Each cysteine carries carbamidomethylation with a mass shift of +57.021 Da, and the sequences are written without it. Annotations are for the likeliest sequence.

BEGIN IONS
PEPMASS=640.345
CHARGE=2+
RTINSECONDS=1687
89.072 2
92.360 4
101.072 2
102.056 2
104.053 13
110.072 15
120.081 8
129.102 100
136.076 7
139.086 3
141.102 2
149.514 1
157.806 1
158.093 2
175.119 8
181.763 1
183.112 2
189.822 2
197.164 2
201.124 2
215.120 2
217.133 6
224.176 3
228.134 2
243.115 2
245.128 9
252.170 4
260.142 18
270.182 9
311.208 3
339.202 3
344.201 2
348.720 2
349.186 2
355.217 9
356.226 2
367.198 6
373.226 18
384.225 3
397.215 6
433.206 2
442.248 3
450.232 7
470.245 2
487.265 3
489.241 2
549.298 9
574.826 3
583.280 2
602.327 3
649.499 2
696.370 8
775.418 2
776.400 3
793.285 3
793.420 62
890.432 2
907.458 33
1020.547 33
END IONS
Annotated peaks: y1 +R (175.119); y3 +SS (349.186); y4 +T (450.232); y5 +V (549.298); y6 +F (696.370); y7 +P (793.420); y7^2+ (397.215); y8 +N (907.458); y9 +L (1020.547); y10^2+ +K (574.826); b2 +MK (260.142); b3 +L (373.226); b4 +N (487.265); y1-NH3 (158.093); y2-NH3 (245.128); y4-NH3 (433.206); y7-H2O (775.418); y7-NH3 (776.400); y8-NH3 (890.432); b2-NH3 (243.115); b3-H2O (355.217); b4-NH3 (470.245); VT-H2O internal (183.112); VT internal (201.124); LN internal (228.134); KLN internal (356.226); Imm-M (104.053); Imm-F (120.081)
Rank 1: MKLNPFVTSSR, probability 99%
Mods: none
Elemental formula: C56H94N16O16S
Calculated monoisotopic mass: 1278.6754 Da
Explained intensity: 58%
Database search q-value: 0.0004
Species: Salmo salar
Residues whose order the peaks leave open: none

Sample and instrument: Biological source: Salmo salar. The protease used was trypsin. Data were collected with HCD fragmentation on Q Exactive.